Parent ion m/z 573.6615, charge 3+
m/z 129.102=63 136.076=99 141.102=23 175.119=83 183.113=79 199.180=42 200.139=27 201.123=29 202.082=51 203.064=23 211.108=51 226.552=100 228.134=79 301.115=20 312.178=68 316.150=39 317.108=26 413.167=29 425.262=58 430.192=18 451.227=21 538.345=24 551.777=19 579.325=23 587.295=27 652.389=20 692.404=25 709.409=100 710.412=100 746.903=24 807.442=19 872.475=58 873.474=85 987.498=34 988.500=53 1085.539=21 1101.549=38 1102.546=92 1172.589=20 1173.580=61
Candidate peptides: {"IIDKLDTLDIKEFR": "high, 90%"}
PTMs: none
Formula: C78H131N19O24
Error: +0.7 ppm
Cleavages seen: 6 of 13
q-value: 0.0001
Species: Fervidobacterium pennivorans
Fragment matches: y1 175.12, a2 199.18, y3 451.23, y4 579.33, y5 692.40, y12++ 746.90, y6 807.44
Likely also present: LNSDLANDYGNLLHR, charge 3, m/z 572.29; its peaks: b2 228.13, y2 312.18, y3 425.26, b4 430.19, y4 538.35, y5 652.39, y6 709.41, y7 872.48, y8 987.50, y9 1101.55

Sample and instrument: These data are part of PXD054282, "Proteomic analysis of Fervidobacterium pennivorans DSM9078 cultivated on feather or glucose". Sample: Fervidobacterium pennivorans DSM 9078. Experimental condition: strain: DSM 9078; genome: CP003260. The proteins had been digested by trypsin. Instrument | Orbitrap Exploris 480.